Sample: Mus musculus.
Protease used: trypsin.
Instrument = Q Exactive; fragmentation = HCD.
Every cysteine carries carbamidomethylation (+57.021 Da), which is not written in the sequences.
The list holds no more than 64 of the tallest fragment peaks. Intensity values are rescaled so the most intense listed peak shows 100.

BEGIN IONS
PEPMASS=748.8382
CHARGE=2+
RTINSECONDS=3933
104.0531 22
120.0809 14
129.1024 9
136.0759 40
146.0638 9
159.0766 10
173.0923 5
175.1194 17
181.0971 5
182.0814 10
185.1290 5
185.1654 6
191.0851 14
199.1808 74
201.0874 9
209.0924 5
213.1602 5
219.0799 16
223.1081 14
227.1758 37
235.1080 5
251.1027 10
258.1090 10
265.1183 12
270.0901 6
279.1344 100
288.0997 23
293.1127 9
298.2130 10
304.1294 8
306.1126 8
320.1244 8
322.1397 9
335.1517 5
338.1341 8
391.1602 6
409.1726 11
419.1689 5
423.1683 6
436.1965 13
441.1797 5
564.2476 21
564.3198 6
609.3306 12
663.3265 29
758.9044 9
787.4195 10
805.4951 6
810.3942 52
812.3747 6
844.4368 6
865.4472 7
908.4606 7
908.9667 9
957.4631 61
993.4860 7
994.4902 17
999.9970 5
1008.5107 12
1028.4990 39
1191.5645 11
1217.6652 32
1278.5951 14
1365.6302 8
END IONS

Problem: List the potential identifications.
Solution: MSSYAFFVQTCR (99%)

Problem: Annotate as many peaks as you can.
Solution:
957.46: y7+
810.39: y6+
136.08: Y immonium
1028.50: y8+
663.33: y5+
288.10: b3-H2O+
104.05: M immonium
175.12: y1+
219.08: b2+
120.08: F immonium
223.11: internal SY-CO
191.09: a2+
1278.60: y10+
436.20: y3+
1191.56: y9+
409.17: internal SSYA
251.10: internal SY
322.14: internal SYA
306.11: b3+
320.12: internal SSY-H2O
304.13: internal SYA-H2O
1365.63: y11+
338.13: internal SSY
235.11: internal YA
419.17: y3-NH3+
335.15: y2+

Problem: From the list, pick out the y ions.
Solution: y1, y2, y3, y5, y6, y7, y8, y9, y10 and y11.

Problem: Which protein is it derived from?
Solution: High mobility group protein B1 (Hmgb1, P63158), residues 13 to 24 (shared; other genes: 1).